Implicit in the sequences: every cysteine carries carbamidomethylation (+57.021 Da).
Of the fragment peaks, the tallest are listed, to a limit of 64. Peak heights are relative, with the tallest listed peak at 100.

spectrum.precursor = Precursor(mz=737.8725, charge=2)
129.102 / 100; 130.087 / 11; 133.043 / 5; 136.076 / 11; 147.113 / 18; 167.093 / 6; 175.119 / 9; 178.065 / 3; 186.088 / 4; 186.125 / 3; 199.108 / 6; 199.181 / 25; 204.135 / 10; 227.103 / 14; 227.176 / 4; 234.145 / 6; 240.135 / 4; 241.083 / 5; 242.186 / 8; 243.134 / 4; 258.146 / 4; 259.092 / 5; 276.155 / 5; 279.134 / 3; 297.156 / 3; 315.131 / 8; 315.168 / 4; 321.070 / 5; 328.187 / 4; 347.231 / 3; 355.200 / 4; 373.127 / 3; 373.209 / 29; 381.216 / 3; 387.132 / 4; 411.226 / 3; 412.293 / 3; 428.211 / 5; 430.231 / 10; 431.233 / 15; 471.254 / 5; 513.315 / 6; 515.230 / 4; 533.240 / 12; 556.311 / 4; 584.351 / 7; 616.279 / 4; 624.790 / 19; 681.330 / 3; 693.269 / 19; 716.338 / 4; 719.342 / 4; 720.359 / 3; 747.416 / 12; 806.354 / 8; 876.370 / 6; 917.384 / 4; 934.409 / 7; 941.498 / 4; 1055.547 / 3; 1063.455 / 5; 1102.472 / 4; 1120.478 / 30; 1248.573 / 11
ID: LLKGEQICCPEK (99%)
PTMs: only the fixed ones
Molecular formula: C62H107N17O20S2
Calculated mass: 1473.7320 Da
Mass error: -1.0 ppm
Precursor neutral mass: 1473.730 Da
Residues whose order the peaks leave open: none
Peak labels: {"y1 +K": 147.113, "y2 +E": 276.155, "y3 +P": 373.209, "y4 +C": 533.240, "y5 +C": 693.269, "y6 +I": 806.354, "y7 +Q": 934.409, "y8 +E": 1063.455, "y9 +G": 1120.478, "y10 +K": 1248.573, "y10++": 624.790, "y11++ +L": 681.330, "b2 +LL": 227.176, "b4 +KG": 412.293, "y1-H2O": 129.102, "y1-NH3": 130.087, "y2-H2O": 258.146, "y3-H2O": 355.200, "y4-H2O": 515.230, "y7-NH3": 917.384, "y9-H2O": 1102.472, "y10-NH3++": 616.279, "a2": 199.181, "int. KG": 186.125, "int. PE-CO": 199.108, "int. PE": 227.103, "int. LK": 242.186, "int. KGE-H2O": 297.156, "int. GEQ": 315.131, "int. KGE": 315.168, "int. CC": 321.070, "int. CPE": 387.132, "int. GEQI": 428.211, "immonium C(cam)": 133.043}

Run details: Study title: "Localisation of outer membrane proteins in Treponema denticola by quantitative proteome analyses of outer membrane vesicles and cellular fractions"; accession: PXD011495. The sample material stems from Treponema denticola ATCC 35405. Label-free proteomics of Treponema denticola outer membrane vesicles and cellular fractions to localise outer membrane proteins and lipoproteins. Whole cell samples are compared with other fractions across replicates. Sample conditions: strain: ATCC 35405. Protein digestion was performed with trypsin. How were the spectra acquired? On Q Exactive, using HCD.